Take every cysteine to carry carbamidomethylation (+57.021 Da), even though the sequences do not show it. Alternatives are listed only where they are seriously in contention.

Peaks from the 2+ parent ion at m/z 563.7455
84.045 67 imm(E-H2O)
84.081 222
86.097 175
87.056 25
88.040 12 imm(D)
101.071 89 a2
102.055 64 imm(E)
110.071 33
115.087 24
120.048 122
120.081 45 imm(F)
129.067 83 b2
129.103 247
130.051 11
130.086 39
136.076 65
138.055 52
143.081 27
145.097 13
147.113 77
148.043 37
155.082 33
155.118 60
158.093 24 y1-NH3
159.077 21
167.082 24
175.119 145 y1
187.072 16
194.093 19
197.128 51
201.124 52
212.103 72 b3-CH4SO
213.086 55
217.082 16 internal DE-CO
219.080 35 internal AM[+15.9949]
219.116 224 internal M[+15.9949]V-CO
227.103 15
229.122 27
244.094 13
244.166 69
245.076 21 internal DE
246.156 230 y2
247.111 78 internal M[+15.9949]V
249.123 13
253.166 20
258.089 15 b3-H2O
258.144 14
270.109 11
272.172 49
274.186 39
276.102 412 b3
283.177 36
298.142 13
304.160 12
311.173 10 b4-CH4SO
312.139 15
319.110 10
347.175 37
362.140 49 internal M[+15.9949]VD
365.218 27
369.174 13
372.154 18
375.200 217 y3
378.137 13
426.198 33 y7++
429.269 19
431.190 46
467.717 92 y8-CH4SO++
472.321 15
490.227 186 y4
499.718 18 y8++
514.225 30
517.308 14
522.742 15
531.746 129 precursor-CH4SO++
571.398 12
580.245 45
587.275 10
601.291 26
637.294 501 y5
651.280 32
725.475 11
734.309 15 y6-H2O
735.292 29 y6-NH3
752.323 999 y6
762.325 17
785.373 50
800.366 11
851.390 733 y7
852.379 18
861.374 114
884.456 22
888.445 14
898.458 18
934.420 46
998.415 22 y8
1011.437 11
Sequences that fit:
  GAM[+15.9949]VDFDEAR [99%]
Modified residues: oxidation on M3
Precursor mass error: +0.3 ppm
Share of listed intensity explained: 65%
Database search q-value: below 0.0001
Measured neutral mass: 1125.476 Da
Order not shown by the fragments: G1-A2

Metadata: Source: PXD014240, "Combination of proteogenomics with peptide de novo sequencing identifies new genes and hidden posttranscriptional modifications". Material from Sordaria macrospora was analysed. Conditions of this sample: strain: R19027 (wild type); genotype: wild type; genome: PRJNA391581; material: mycelium; time: 7 days; medium: BMM liquid medium; method: trypsin digestion, pH 8. Proteolysis was carried out with trypsin.